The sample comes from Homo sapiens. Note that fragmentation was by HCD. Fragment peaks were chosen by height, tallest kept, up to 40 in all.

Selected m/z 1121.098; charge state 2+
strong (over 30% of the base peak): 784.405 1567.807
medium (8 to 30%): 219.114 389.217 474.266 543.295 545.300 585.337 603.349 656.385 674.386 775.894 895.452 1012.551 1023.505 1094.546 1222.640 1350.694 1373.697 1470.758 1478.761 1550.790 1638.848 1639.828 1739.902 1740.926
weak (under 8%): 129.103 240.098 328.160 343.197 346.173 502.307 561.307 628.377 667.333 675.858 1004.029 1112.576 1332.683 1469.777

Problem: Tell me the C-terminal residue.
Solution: A, alanine.

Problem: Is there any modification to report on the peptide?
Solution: No, none to report.

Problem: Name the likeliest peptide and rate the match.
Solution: AFLGLTAPPGSKEAEVQAKQQA 0.99

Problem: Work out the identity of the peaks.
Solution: 1567.807: y15; 784.405: y15^2+; 1470.758: y14; 389.217: b4; 474.266: y4; 219.114: b2; 1550.790: y15-17; 656.385: b7-18; 674.386: b7; 1638.848: y16; 585.337: b6-18; 1739.902: y17; 1373.697: y13; 603.349: b6; 775.894: y15-17^2+; 1012.551: b11; 545.300: y5; 328.160: y3-18; 502.307: b5; 1112.576: precursor-17^2+; 346.173: y3; 343.197: GLTA internal; 1469.777: b15; 1004.029: b20-17^2+

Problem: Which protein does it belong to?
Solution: Adapter SH3BGRL (SH3BGRL, O75368), residues 93 to 114.

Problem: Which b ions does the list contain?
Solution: b2, b4, b5, b6, b7, b11 and b15.

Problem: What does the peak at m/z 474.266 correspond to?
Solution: The ion at m/z 474.266 is y4, corresponding to the last 4 residues (KQQA), charge 1+.